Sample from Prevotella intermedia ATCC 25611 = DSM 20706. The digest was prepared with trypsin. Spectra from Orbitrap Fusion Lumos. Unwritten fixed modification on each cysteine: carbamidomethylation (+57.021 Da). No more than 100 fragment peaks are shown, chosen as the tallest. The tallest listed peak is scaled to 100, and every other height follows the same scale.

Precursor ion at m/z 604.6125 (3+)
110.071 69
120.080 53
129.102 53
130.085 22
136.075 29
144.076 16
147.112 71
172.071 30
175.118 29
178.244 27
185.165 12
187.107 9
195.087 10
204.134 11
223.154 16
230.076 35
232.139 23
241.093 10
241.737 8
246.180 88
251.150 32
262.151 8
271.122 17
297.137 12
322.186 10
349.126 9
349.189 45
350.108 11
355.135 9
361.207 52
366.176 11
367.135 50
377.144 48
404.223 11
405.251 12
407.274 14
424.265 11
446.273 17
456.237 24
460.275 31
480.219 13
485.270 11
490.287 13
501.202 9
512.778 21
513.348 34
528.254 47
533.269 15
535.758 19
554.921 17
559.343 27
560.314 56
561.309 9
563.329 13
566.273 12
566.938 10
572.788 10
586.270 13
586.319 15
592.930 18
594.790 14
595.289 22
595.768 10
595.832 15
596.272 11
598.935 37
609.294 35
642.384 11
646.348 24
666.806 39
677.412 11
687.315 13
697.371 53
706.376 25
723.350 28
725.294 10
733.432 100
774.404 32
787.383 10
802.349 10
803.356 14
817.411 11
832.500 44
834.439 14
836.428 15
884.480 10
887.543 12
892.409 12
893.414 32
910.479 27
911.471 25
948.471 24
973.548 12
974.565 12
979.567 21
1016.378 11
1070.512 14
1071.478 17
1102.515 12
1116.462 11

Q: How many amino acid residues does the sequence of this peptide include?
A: The peptide is 16 residues long.

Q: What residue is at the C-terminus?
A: Arginine [R].

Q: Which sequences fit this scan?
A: DNHIDFCGGVHNAISR, very strong

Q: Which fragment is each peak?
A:
110.07  H immonium
560.31  y5
697.37  y6
120.08  F immonium
367.14  b3
528.25  y14 3+
349.19  y6 2+
666.81  y12 2+
598.94  precursor-NH3 3+
609.29  y11 2+
230.08  b2
175.12  y1
723.35  y13 2+
910.48  y9
535.76  y10 2+
446.27  y4
836.43  y8-NH3
1070.51  y10
480.22  b4
1016.38  b9
350.11  b3-NH3
366.18  internal HID
725.29  b6-NH3
349.13  b3-H2O
262.15  y2
Likely co-fragmented peptide: NDFVGYPLRK (2+), giving y1 147.11, b3 377.14, y4 513.35, y6 733.43, y7 832.50, y8 979.57